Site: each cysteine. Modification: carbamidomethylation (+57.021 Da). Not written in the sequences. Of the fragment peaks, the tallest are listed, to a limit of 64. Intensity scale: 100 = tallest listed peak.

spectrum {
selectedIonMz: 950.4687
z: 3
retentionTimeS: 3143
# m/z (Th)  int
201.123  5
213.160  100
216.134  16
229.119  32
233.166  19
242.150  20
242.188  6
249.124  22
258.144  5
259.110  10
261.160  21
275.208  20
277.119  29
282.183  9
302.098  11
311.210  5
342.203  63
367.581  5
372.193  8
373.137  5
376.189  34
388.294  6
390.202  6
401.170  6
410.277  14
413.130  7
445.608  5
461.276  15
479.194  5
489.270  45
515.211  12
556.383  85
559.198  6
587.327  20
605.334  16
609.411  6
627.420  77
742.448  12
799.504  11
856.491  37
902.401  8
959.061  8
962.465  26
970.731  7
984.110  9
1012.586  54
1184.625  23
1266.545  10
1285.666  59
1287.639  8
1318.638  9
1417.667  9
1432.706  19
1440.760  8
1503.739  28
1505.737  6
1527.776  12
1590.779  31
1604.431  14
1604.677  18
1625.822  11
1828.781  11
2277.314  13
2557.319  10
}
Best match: IVEFLQEDGEVSAM[Oxidation]TGDGVNDAPALKK
Certainty: 99%
Modifications: oxidation on M14 | Precursor mass error: +1.5 ppm | Matched intensity: 75% | Backbone bonds with an ion: 15 of 26 | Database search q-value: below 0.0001 | Measured neutral mass: 2848.384 Da
Explained peaks:
201.123,internal VE-CO
213.160,b2
229.119,internal VE
233.166,internal FL-CO
242.150,internal LQ
242.188,internal LK
249.124,internal EF-CO
258.144,internal VSA
259.110,internal EF-H2O
261.160,internal FL
275.208,y2
277.119,internal EF
282.183,internal PAL
302.098,internal EDG
342.203,b3
372.193,internal EFL-H2O
373.137,internal QED
376.189,internal VEF
388.294,y3
390.202,internal EFL
401.170,internal DGEV
410.277,internal PALK
461.276,a4
489.270,b4
556.383,y5
627.420,y6
742.448,y7
856.491,y8
1012.586,y10
1184.625,y12
1285.666,y13
1432.706,y14
1503.739,y15
1590.779,y16

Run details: The sample was taken from Schistosoma mansoni. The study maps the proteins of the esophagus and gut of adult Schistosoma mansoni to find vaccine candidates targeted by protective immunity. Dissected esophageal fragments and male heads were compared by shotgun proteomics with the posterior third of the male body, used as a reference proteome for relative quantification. Sample conditions: material: esophageal fragment; time: adult, 45 days after mouse infection. The peptides result from digestion with trypsin.